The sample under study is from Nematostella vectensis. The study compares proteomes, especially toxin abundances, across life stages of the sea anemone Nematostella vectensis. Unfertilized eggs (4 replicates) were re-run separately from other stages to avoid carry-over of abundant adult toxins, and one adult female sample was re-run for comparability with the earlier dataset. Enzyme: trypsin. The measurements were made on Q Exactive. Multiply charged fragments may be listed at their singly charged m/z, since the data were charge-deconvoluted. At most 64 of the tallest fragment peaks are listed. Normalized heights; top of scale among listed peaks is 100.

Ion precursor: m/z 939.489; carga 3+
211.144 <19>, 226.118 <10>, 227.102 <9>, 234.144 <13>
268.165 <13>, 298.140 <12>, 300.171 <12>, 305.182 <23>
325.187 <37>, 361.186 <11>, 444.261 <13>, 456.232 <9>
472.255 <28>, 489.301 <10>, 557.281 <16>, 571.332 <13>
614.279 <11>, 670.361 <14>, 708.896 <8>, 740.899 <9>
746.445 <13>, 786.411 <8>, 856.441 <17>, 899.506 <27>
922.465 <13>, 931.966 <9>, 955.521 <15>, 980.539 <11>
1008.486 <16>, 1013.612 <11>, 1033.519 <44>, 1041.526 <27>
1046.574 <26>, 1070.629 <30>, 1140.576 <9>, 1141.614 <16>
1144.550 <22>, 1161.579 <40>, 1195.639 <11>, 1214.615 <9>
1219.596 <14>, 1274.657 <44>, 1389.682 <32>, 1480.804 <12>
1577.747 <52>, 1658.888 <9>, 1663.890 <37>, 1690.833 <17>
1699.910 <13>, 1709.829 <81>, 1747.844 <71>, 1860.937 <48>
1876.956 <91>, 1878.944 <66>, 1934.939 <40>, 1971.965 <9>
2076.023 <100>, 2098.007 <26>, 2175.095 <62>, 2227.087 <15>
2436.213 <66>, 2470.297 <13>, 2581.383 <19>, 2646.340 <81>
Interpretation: GLPINFVSQLGLGMDIQGDDEKAIASK
Confidence: 99%
Close rivals: none in contention
Mods: none | Monoisotopic mass: 2815.4426 Da | Share of listed intensity explained: 52% | Backbone bonds with an ion: 17 of 26 | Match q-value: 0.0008 | Precursor neutral mass: 2815.445 Da
Peak annotations:
2076.023 y20+
2646.340 y25+
1747.844 y17+
2436.213 y23+
2175.095 y21+
1577.747 y15+
1860.937 y18+
1274.657 y12+
1033.519 y10+
1161.579 y11+
325.187 internal PIN
1389.682 y13+
472.255 internal PINF
305.182 y3+
1144.550 y11-NH3+
211.144 internal LP
1690.833 y16+
746.445 y7+
268.165 b3+
922.465 y18-NH3++
234.144 y2+
361.186 internal NFV
489.301 y5+
1971.965 y19-NH3+